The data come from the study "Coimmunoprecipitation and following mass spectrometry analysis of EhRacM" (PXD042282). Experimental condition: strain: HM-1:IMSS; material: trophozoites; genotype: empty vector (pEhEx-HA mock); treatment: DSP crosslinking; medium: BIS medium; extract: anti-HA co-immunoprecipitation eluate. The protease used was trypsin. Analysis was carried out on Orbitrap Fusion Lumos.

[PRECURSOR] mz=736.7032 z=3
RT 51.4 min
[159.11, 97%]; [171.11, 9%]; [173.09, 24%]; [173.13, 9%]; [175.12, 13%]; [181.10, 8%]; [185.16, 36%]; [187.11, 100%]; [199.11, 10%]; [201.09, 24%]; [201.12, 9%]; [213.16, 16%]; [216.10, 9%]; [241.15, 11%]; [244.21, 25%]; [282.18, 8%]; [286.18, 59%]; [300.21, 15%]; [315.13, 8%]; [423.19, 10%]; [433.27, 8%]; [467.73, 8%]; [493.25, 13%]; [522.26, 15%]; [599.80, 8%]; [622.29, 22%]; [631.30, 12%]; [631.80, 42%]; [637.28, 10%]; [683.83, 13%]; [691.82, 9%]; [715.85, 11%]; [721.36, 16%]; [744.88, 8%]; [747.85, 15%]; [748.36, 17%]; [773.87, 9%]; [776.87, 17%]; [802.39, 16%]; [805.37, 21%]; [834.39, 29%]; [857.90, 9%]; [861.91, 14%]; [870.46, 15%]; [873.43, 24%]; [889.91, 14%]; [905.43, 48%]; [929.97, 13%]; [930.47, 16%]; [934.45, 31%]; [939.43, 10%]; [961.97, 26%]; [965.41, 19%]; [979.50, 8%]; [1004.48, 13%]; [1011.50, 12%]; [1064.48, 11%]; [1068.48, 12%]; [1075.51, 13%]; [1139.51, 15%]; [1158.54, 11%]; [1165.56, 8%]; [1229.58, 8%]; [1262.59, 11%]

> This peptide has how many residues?
Its length is 21 residues.

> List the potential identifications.
SVVLSIDGAHASHPTVDVM(ox)EK
Probability: 0.99

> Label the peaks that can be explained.
187.11 [b2] | 159.11 [a2] | 286.18 [b3] | 905.43 [y17++] | 185.16 [internal VL-CO] | 934.45 [y8] | 961.97 [y18++] | 873.43 [y17-CH4SO++] | 805.37 [y15++] | 748.36 [y14++ isotope] | 930.47 [y18-CH4SO++ isotope] | 213.16 [internal VL] | 870.46 [y8-CH4SO] | 747.85 [y14++] | 522.26 [y4] | 861.91 [y16++] | 683.83 [y12++] | 929.97 [y18-CH4SO++] | 1011.50 [y19++] | 715.85 [y14-CH4SO++] | 1158.54 [y10] | 423.19 [y3] | 199.11 [internal PT] | 637.28 [y5] | 201.12 [internal LS] | 171.11 [internal PT-CO] | 173.13 [internal LS-CO] | 181.10 [internal PT-H2O] | 979.50 [y19-CH4SO++] | 1229.58 [y11] | 467.73 [y8++]
Probable second peptide in the scan: AENTQDGIDKAEAM(ox)VEFNGR (3+), giving 175.12 [y1] | 201.09 [b2] | 315.13 [b3] | 493.25 [y4] | 622.29 [y5] | 721.36 [y6] | 939.43 [y8] | 1068.48 [y9] | 1139.51 [y10]